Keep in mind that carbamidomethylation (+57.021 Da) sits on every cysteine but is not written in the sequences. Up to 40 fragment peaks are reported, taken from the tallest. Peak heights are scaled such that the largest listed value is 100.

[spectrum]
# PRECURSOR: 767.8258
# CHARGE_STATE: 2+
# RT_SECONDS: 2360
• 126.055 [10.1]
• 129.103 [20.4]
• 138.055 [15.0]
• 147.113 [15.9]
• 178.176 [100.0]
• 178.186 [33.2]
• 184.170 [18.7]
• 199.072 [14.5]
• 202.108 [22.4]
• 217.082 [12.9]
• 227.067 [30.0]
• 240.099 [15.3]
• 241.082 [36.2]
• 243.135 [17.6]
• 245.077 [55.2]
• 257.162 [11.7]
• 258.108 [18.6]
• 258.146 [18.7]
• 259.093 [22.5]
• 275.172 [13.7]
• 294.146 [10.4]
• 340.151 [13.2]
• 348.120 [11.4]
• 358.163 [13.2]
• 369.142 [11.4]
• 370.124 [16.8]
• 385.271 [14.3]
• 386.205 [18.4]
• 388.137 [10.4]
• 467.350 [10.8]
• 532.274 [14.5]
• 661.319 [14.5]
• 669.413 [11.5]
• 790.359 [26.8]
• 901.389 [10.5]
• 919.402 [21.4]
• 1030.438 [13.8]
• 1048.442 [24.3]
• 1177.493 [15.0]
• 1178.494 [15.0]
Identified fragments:
129.103  y(1)-H2O
147.113  y(1)
217.082  a(2)
227.067  b(2)-H2O
240.099  EQ-H2O internal
241.082  EE-H2O internal
243.135  LE internal
245.077  b(2)
257.162  y(2)-H2O
258.108  EQ internal
258.146  y(2)-NH3
259.093  EE internal
275.172  y(2)
340.151  b(3)-H2O
358.163  b(3)
370.124  EEE-H2O internal
386.205  y(3)-H2O
388.137  EEE internal
532.274  y(4)
661.319  y(5)
790.359  y(6)
901.389  y(7)-H2O
919.402  y(7)
1030.438  y(8)-H2O
1048.442  y(8)
1177.493  y(9)
1178.494  y(9) M+1
Peptide candidates:
  EDLEEEEEQEQK: almost certain, 99%
Mods: none
Chemical formula: C61H95N15O31
Bonds covered: 9 of 11
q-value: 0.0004
From protein: Serine/threonine-protein kinase 11-interacting protein (Stk11ip, Q3TAA7)
Precursor neutral mass: 1533.637 Da
Residues whose order the peaks leave open: E1-D2, Q9-E10

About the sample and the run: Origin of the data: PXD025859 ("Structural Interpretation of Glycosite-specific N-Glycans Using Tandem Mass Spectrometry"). Recorded for this sample: organism: Mus musculus; material: brain; treatment: fucosidase. Peptides were generated by digestion with trypsin. Note that the data were acquired on Orbitrap Fusion Lumos with HCD fragmentation.